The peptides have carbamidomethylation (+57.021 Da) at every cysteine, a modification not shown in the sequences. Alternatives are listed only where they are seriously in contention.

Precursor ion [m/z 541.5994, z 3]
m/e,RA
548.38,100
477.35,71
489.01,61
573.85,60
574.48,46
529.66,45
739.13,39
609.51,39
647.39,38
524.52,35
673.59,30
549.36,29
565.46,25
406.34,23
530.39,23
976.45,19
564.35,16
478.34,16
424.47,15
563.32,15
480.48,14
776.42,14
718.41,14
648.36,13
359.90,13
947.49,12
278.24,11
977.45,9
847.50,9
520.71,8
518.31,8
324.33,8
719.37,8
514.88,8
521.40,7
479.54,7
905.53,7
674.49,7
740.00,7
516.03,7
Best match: KQENFAEEVAAQMK
Posterior probability: 99%
Molecular formula: C69H111N19O24S | Monoisotopic mass: 1621.7770 Da | Precursor mass error: -0.4 ppm | Share of listed intensity explained: 67% | Backbone bonds with an ion: 7 of 13 | Source protein: Elongation factor Ts (tsf, A0AAC9QXP3) | Location: 200-213 | Species: Eubacterium limosum
Fragment matches: y2 278.24, b5(2+) or y6(2+) 324.33, b6(2+) 359.90, y3 406.34, b7(2+) 424.47, y4 477.35, y4 iso1 478.34, y9(2+) or b8(2+) 489.01, y5 548.38, y5 iso1 549.36, b10(2+) 573.85, b11(2+) 609.51, y6 or b5 647.39, b12(2+) 673.59, b6 718.41, b6 iso1 719.37, b13(2+) 739.13, y7 776.42, b7 847.50, y8 905.53, b8 or y9 976.45

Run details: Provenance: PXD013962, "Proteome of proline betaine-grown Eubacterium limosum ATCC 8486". The sample was prepared from Eubacterium limosum. Sample conditions: strain: ATCC 8486; material: cells; medium: defined medium with 50 mM proline betaine; treatment: growth substrate proline betaine. The enzyme used for digestion was trypsin. Measurements were performed with Orbitrap Fusion as the instrument. MS2 resolution: low (0.5 m/z tolerance).